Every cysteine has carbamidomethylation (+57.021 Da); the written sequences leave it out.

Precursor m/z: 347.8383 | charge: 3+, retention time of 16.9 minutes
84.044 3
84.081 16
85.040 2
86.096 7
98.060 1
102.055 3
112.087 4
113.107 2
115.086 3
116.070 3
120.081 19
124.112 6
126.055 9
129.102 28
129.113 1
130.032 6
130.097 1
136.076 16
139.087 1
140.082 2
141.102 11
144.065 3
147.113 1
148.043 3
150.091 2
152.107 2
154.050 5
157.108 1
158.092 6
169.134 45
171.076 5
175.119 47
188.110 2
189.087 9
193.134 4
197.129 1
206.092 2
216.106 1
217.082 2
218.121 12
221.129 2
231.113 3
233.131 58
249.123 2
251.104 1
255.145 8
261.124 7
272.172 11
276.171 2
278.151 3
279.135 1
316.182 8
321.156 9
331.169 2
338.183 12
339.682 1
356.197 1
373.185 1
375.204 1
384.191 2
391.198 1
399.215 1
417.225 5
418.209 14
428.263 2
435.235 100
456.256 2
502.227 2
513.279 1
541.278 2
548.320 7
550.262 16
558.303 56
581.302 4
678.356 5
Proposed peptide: SEFKDYPR
Reliability: almost certain
Competing matches: n/a
Elemental formula: C47H68N12O15 | Monoisotopic mass: 1040.4927 Da | Precursor error: +0.3 ppm | Intensity explained: 48% | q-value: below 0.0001 | Protein: 3-oxo-5-alpha-steroid 4-dehydrogenase (TGME49_285240, S8F509) | Location: 330-337 | Precursor neutral mass: 1040.493 Da
Matched peaks: y(3) 435.235; y(1) 175.119; Imm-F 120.081; Imm-K-17 84.081; Imm-Y 136.076; y(4) 550.262; y(3)-17 418.209; y(3)(2+) 218.121; y(2) 272.172; a(2) 189.087; y(2)-17 255.145; internal-YP 261.124; y(1)-17 158.092; y(5) 678.356; y(3)-18 417.225; Imm-R-17 112.087; Imm-E-18 84.044; Imm-E 102.055; b(2) 217.082; y(5)-17(2+) 331.169; internal-FK 276.171; y(1)-18 157.108; Imm-R 129.113; y(5)(2+) 339.682; internal-FKD 391.198

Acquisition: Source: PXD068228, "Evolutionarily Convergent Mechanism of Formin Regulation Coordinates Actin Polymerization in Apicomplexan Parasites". Origin (species): Toxoplasma gondii ME49. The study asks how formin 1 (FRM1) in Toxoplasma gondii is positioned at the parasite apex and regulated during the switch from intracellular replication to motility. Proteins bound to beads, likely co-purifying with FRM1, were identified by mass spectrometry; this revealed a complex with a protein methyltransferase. Recorded for this sample: strain: ME49; extract: in-gel tryptic digest. The protein sample was treated with trypsin for digestion. What were the spectra measured on? Orbitrap Eclipse.